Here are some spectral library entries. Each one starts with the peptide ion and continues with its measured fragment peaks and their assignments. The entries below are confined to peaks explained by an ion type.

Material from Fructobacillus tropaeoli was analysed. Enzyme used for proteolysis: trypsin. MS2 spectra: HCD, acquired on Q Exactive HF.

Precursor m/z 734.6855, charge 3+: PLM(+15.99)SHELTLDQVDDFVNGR
70.066 46 P immonium
72.081 74 V immonium
74.061 24 T immonium
84.045 24 E-H2O immonium
86.097 100 L/I immonium
88.040 5 D immonium
101.071 34 Q immonium
102.055 6 E immonium
104.053 4 M immonium
110.072 8 H immonium
120.081 24 F immonium
175.118 8 y(1)
183.149 18 a(2)
187.144 14 int. LT-CO
197.128 5 int. LT-H2O
200.139 5 int. QV-CO
201.123 6 int. LD-CO
211.144 10 b(2)
215.138 12 int. LT
228.134 6 int. QV
229.118 9 int. LD
232.140 9 y(2)
244.093 17 int. DQ
329.157 4 y(3)-NH3
330.166 5 int. TLD
346.184 17 y(3)
356.159 5 b(6) 2+
357.175 4 int. LDQ
358.177 5 b(3)
412.701 5 b(7) 2+
445.252 15 y(4)
454.221 11 b(8)-H2O 2+
463.227 6 b(8) 2+
577.282 4 b(10) 2+
582.271 5 b(5)
592.321 16 y(5)
707.345 10 y(6)
711.307 4 b(6)
822.368 10 y(7)
824.387 3 b(7)
How sure: near certain

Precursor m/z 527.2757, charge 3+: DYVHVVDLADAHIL
72.081 40 V immonium
86.097 100 L/I immonium
88.040 8 a(1)
110.071 56 H immonium
136.076 9 Y immonium
157.133 3 int. LA-CO
159.077 2 int. AD-CO
181.108 2 int. AH-CO
185.129 3 int. LA
187.072 2 int. AD
201.123 9 int. DL-CO
209.103 11 int. AH
209.139 5 int. VH-CO
223.155 5 int. HI-CO
229.119 4 int. DL
237.134 17 int. VH
251.102 31 a(2)
251.148 7 int. HI
279.097 5 b(2)
322.186 6 int. AHI
324.129 28 int. DAH
336.202 8 int. VHV
382.244 7 y(3)
395.166 16 int. ADAH
437.213 11 int. DAHI
451.230 9 int. HVVD
453.282 6 y(4)
487.231 2 a(4)
515.224 15 b(4)
550.298 5 y(5)-H2O
568.308 9 y(5)
586.299 2 a(5)
614.292 9 b(5)
639.345 6 y(6)
713.367 2 b(6)
828.388 4 b(7)
How sure: near certain